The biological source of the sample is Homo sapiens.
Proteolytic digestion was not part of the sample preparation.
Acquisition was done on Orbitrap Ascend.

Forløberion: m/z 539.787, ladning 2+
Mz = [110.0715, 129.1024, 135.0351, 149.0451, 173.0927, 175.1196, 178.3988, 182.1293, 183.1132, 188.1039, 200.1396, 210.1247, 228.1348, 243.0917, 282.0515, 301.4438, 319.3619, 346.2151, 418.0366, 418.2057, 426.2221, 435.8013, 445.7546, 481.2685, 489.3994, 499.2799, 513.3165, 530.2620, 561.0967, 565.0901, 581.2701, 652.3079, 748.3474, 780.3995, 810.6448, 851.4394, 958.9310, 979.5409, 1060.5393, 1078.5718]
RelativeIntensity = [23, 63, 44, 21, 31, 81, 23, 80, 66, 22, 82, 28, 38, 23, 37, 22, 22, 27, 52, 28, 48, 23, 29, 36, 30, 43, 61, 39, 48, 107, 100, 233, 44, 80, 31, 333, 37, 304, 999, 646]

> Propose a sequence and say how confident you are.
QVAKAYQDR (0.99)

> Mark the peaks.
* 175.1196 = y_1
* 200.1396 = a_2
* 210.1247 = b_2-H2O
* 228.1348 = b_2
* 418.2057 = y_3
* 426.2221 = y_7++
* 581.2701 = y_4
* 652.3079 = y_5
* 780.3995 = y_6
* 851.4394 = y_7
* 1078.5718 = precursor

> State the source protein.
NADH dehydrogenase [ubiquinone] 1 beta subcomplex subunit 10 (NDUFB10, O96000), residues 128 to 136.